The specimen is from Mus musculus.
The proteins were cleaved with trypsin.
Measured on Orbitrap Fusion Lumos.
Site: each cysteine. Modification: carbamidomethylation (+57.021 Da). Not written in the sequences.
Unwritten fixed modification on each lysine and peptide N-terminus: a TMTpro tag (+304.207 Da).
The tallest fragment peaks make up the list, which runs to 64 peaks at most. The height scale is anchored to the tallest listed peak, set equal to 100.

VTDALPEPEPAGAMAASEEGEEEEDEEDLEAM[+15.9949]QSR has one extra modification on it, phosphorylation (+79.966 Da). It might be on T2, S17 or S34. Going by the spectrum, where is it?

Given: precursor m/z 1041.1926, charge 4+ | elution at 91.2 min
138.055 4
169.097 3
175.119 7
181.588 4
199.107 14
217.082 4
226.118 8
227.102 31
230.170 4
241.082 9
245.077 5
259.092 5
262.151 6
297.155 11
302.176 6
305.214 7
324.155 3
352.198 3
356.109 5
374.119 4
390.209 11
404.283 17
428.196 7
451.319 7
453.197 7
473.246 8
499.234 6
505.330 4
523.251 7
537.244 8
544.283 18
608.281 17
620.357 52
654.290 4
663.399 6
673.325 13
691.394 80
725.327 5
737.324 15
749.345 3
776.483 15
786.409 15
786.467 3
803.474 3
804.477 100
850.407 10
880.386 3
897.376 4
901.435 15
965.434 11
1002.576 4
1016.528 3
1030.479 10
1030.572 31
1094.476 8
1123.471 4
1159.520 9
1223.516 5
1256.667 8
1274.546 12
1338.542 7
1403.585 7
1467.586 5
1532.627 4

Evidence: b3 at 620.357, b4 at 691.394 and b5 at 804.477. Fits S17. Does not fit T2. Looking at y3 at 390.209, y5 at 608.281 and y6 at 737.324, the match is with S17, not with S34. The site is S17: VTDALPEPEPAGAMAAS[+79.9663]EEGEEEEDEEDLEAM[+15.9949]QSR.

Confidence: 99%
Assigned peaks: {"169.097": "internal-PA", "175.119": "y1", "199.107": "internal-PE-CO", "217.082": "internal-TD", "226.118": "internal-PAG", "227.102": "internal-PE", "241.082": "internal-EE-H2O", "245.077": "internal-ED", "259.092": "internal-EE", "262.151": "y2", "297.155": "internal-PAGA", "305.214": "cleaved tag", "324.155": "internal-PEP", "356.109": "internal-EED-H2O", "374.119": "internal-EED", "390.209": "y3", "404.283": "b1", "428.196": "internal-PAGAM", "453.197": "internal-PEPE", "473.246": "y4-CH4SO", "499.234": "internal-PAGAMA", "505.330": "b2", "523.251": "internal-PEPAGA", "537.244": "y4", "544.283": "y5-CH4SO", "608.281": "y5", "620.357": "b3", "663.399": "a4", "673.325": "y6-CH4SO", "691.394": "b4", "737.324": "y6", "776.483": "a5", "786.409": "y7-CH4SO", "786.467": "b5-H2O", "804.477": "b5", "850.407": "y7", "901.435": "y8-CH4SO", "965.434": "y8", "1002.576": "a7", "1030.479": "y9-CH4SO", "1030.572": "b7", "1094.476": "y9", "1159.520": "y10-CH4SO", "1223.516": "y10", "1256.667": "b9", "1274.546": "y11-CH4SO", "1338.542": "y11", "1403.585": "y12-CH4SO", "1467.586": "y12", "1532.627": "y13-CH4SO"}